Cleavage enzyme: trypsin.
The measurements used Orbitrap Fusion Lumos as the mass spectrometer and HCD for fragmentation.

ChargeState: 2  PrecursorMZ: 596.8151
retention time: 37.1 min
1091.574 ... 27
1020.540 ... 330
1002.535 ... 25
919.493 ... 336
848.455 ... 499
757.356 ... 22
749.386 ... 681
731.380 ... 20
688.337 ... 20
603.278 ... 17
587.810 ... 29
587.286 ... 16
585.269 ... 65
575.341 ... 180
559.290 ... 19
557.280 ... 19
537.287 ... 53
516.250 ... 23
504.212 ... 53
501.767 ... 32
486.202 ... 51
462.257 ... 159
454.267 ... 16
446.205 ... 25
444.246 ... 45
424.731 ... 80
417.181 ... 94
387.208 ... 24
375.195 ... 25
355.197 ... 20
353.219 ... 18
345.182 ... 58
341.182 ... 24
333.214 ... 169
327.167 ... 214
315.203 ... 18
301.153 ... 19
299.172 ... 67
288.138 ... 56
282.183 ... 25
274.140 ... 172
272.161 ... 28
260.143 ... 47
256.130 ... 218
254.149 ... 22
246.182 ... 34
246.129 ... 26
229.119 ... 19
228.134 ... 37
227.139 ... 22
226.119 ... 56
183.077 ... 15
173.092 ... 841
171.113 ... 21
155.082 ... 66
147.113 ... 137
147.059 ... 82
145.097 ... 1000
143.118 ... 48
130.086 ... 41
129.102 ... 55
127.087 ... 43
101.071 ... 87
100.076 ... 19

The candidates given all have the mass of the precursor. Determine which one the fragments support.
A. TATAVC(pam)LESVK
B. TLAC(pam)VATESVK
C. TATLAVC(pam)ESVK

Answer: A
Matched b and y ion counts: 16 for A, 7 for B and 10 for C.

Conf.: 90%
Fragment assignments: y1-H2O = 129.10 | y1-NH3 = 130.09 | internal AV-CO = 143.12 | a2 = 145.10 | y1 = 147.11 | b2-H2O = 155.08 | internal AV = 171.11 | b2 = 173.09 | y2 = 246.18 | internal TAV-H2O = 254.15 | b3-H2O = 256.13 | internal C(pam)L-CO = 260.14 | internal TAV = 272.16 | b3 = 274.14 | internal C(pam)L = 288.14 | y3-H2O = 315.20 | b4-H2O = 327.17 | y3 = 333.21 | y6 2+ = 375.20 | internal VC(pam)L = 387.21 | internal C(pam)LE = 417.18 | y7 2+ = 424.73 | b5 = 444.25 | internal TAVC(pam) = 446.21 | y4 = 462.26 | y9-H2O 2+ = 501.77 | internal C(pam)LES = 504.21 | internal VC(pam)LE = 516.25 | y10-H2O 2+ = 537.29 | y5 = 575.34 | precursor-H2O 2+ = 587.81 | b7 = 731.38 | y6 = 749.39 | y7 = 848.46 | y8 = 919.49 | y9-H2O = 1002.54 | y9 = 1020.54 | y10 = 1091.57